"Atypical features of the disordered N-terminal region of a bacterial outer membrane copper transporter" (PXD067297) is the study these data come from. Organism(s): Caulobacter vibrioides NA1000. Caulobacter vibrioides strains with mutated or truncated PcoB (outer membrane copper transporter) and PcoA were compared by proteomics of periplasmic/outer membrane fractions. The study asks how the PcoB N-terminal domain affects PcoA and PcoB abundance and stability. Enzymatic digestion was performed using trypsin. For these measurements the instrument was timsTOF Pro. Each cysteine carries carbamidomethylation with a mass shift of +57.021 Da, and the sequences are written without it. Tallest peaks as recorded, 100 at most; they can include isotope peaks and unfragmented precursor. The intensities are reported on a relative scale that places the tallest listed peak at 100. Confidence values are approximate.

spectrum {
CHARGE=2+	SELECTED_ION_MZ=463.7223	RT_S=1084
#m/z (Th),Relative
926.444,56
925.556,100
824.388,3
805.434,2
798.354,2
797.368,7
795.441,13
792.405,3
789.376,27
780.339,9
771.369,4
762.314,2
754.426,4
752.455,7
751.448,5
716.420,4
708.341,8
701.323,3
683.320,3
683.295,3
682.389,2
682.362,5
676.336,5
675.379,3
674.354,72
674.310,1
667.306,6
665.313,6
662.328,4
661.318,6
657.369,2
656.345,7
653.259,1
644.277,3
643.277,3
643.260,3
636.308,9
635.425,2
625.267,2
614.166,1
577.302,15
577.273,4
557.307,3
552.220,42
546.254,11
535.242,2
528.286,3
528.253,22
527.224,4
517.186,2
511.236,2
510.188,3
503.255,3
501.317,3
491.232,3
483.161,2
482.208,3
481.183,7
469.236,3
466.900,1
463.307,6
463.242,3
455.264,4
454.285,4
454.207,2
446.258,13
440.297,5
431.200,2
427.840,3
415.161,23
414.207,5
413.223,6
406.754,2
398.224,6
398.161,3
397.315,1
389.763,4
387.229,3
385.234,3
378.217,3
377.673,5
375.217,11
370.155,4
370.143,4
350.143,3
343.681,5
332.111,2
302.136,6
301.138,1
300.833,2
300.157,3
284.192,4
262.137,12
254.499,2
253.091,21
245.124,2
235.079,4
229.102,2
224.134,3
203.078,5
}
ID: HDPMALDK
Estimated confidence: 0.99
Not ruled out: n/a
Elemental formula: C39H63N11O13S
Theoretical neutral mass: 925.4328 Da
Error: -2.9 ppm
Backbone bonds with an ion: 7 of 7
Protein: Small ribosomal subunit protein uS3 (rpsC, B8H4E0)
Protein positions: 210-217
Precursor neutral mass: 925.430 Da
Cleavage: one end was not made by the enzyme
Peaks accounted for: y2 = 262.14 | y3 = 375.22 | y4 = 446.26 | y5 = 577.30 | y6 = 674.35 | y7 = 789.38 | b2 = 253.09 | b3 = 350.14 | b4 = 481.18 | b5 = 552.22 | b6 = 665.31 | b7 = 780.34 | y6-H2O = 656.35 | y7-H2O = 771.37 | b2-H2O = 235.08 | b7-H2O = 762.31 | int(DPMA) = 415.16